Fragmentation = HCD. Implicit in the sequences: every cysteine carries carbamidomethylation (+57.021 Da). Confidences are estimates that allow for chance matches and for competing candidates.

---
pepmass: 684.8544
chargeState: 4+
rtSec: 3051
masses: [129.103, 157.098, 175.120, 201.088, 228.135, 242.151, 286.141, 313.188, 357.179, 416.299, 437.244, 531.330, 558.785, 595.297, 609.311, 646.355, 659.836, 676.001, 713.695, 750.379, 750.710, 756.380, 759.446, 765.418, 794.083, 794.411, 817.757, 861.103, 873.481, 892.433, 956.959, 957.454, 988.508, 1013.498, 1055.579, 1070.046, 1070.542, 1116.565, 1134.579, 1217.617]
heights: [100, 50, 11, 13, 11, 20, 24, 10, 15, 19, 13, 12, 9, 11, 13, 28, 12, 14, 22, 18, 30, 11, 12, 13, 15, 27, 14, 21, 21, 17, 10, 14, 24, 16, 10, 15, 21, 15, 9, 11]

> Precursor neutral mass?
M = (m/z − 1.00728) × 4 = 2735.388 Da.

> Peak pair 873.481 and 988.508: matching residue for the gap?
For a gap of 115.027, the match is aspartate (D), with residue mass 115.027.

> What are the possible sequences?
- GVEALQLLEHEQATTQDNLDDKLR [near certain, 99%]

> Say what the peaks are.
129.103 [a2], 157.098 [b2], 175.120 [y1], 201.088 [int(EA)], 228.135 [int(NL)], 242.151 [int(LQ)], 286.141 [b3], 313.188 [int(ALQ)], 357.179 [b4], 416.299 [y3], 437.244 [y7 2+], 531.330 [y4], 558.785 [y9 2+], 595.297 [y15 3+], 609.311 [y10 2+], 646.355 [y5], 659.836 [y11 2+], 676.001 [y17 3+], 713.695 [y18 3+], 750.379 [y13-H2O 2+], 756.380 [y19 3+], 759.446 [y6], 794.083 [y20 3+], 794.411 [y20 3+ iso1], 817.757 [y21 3+], 873.481 [y7], 892.433 [y15 2+], 956.959 [y16 2+], 957.454 [y16 2+ iso1], 988.508 [y8], 1013.498 [y17 2+], 1070.046 [y18 2+], 1070.542 [y18 2+ iso1], 1116.565 [y9], 1217.617 [y10]

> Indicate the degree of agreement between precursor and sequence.
The calculated m/z is 684.8504, so the error is +5.8 ppm.

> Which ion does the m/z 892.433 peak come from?
Peak m/z 892.433 -> y15 2+: the last 15 residues (HEQATTQDNLDDKLR), charge 2+.

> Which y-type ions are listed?
y1, y3, y4, y5, y6, y7, y8, y9, y10, y11, y15, y16, y17, y18, y19, y20 and y21.